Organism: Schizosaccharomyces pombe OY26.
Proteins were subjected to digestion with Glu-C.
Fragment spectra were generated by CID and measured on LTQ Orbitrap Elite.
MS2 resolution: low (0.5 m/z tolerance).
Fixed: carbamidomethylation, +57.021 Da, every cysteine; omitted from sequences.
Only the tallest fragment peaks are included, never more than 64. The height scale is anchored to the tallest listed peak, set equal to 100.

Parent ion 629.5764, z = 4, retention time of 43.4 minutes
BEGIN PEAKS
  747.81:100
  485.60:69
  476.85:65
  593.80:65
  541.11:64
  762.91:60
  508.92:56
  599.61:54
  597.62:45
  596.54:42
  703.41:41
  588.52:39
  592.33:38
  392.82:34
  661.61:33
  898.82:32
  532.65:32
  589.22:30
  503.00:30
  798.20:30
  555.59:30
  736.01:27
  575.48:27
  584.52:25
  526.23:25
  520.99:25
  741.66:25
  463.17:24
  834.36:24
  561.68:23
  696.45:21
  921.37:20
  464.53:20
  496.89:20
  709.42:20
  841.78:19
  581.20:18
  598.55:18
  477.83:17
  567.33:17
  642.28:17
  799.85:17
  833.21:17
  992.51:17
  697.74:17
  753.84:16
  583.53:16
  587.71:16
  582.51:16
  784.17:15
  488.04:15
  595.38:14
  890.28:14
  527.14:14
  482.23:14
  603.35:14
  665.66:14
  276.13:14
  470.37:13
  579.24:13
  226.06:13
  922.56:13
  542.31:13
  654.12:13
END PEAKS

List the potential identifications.
VRSRVSPGLKLQSDASNQSNDKE (0.99)

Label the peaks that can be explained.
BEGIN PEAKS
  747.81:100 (none)
  485.60:69 (none)
  476.85:65 (b9^2)
  593.80:65 (none)
  541.11:64 (b10^2)
  762.91:60 (b14^2)
  508.92:56 (b14^3)
  599.61:54 (b17^3)
  597.62:45 (b11^2 or y11^2)
  596.54:42 (none)
  703.41:41 (none)
  588.52:39 (none)
  592.33:38 (y5)
  392.82:34 (none)
  661.61:33 (b12^2 or y12^2)
  898.82:32 (b17^2)
  532.65:32 (b15^3)
  589.22:30 (none)
  503.00:30 (none)
  798.20:30 (b15^2)
  555.59:30 (none)
  736.01:27 (none)
  575.48:27 (none)
  584.52:25 (none)
  526.23:25 (none)
  520.99:25 (none)
  741.66:25 (none)
  463.17:24 (none)
  834.36:24 (y7)
  561.68:23 (none)
  696.45:21 (none)
  921.37:20 (y8)
  464.53:20 (none)
  496.89:20 (y9^2)
  709.42:20 (none)
  841.78:19 (b16^2)
  581.20:18 (none)
  598.55:18 (none)
  477.83:17 (none)
  567.33:17 (none)
  642.28:17 (none)
  799.85:17 (none)
  833.21:17 (none)
  992.51:17 (y9)
  697.74:17 (none)
  753.84:16 (none)
  583.53:16 (none)
  587.71:16 (none)
  582.51:16 (none)
  784.17:15 (none)
  488.04:15 (none)
  595.38:14 (none)
  890.28:14 (none)
  527.14:14 (none)
  482.23:14 (b4-17)
  603.35:14 (none)
  665.66:14 (none)
  276.13:14 (y2)
  470.37:13 (none)
  579.24:13 (none)
  226.06:13 (none)
  922.56:13 (y8+i)
  542.31:13 (none)
  654.12:13 (none)
END PEAKS

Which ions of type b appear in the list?
b9, b10, b14, b15, b16 and b17.

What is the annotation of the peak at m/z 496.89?
For m/z 496.89, the assignment is y9^2: the last 9 residues (ASNQSNDKE), charge 2+.